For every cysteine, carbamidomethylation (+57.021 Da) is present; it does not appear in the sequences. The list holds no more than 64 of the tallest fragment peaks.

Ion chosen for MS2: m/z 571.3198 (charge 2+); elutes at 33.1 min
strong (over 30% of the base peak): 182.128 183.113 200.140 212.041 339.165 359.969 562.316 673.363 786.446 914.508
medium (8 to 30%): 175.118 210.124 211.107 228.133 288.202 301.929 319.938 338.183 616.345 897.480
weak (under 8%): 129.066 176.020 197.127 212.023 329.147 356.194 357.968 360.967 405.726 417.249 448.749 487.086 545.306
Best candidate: QVQLGAQEIR, probability 99%
Chemical formula: C48H84N16O16; Bond coverage: 8 of 9; Order not shown by the fragments: Q1-V2
Peak identities: 673.363 -> y6, 914.508 -> y8, 786.446 -> y7, 200.140 -> a2, 339.165 -> b3-NH3, 562.316 -> parent-H2O++, 210.124 -> b2-H2O, 175.118 -> y1, 288.202 -> y2, 211.107 -> b2-NH3, 338.183 -> b3-H2O, 897.480 -> y8-NH3, 228.133 -> b2, 616.345 -> y5, 448.749 -> y8-H2O++, 545.306 -> y4, 129.066 -> internal GA, 417.249 -> y3, 356.194 -> b3, 329.147 -> internal AQE

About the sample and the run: Sample conditions: organism: Medusavirus; material: purified virus particles; extract: whole virion proteins, tryptic digest; genome: AP018495. Enzymatic digestion was performed using trypsin. MS instrument: Q Exactive Plus.